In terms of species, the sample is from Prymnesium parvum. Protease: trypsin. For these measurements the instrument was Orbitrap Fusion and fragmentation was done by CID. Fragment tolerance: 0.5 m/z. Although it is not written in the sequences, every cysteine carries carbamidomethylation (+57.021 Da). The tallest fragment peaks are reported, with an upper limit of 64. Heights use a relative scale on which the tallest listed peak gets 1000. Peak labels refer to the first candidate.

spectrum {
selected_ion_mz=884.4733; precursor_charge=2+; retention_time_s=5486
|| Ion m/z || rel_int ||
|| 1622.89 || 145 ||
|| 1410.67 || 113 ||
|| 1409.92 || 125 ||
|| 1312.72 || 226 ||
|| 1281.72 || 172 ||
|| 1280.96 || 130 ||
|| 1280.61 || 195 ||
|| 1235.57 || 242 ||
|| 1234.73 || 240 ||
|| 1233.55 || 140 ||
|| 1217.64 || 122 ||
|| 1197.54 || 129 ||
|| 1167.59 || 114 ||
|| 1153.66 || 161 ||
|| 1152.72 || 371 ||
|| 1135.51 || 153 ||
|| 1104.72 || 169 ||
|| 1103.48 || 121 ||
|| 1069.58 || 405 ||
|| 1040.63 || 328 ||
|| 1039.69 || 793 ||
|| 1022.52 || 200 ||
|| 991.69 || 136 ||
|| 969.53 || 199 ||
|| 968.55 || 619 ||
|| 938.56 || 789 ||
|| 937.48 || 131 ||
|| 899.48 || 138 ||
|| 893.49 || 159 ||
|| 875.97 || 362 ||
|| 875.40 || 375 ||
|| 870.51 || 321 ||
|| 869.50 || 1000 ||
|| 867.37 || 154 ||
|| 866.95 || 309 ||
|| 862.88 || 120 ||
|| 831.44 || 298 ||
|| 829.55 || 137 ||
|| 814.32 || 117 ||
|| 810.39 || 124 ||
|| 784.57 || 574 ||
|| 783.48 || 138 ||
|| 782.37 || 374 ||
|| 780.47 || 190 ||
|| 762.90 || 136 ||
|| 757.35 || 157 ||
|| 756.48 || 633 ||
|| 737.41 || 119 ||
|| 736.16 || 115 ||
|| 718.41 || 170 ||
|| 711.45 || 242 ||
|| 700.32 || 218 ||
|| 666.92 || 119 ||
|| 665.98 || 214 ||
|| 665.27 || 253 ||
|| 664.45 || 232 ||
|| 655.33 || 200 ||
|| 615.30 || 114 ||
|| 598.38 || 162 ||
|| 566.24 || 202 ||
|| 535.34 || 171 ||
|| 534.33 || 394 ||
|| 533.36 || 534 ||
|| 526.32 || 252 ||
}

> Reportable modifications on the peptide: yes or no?
No modification to report.

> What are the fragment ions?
{"526.32": "y4", "655.33": "y5 +E", "756.48": "y6 +T", "869.50": "y7 +L", "968.55": "y8 +V", "1039.69": "y9 +A", "1152.72": "y10 +L", "1280.61": "y11 +Q", "1409.92": "y12 +E", "784.57": "y14(2+) +SA", "899.48": "b9", "598.38": "b6-H2O", "711.45": "b7-H2O", "782.37": "b8-H2O", "875.40": "parent-H2O(2+)", "757.35": "y6 13C", "783.48": "b8-H2O 13C", "870.51": "y7 13C", "969.53": "y8 13C", "1040.63": "y9 13C", "1153.66": "y10 13C"}

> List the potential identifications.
{"TVSAEQLAVLTEHLEK": "99%"}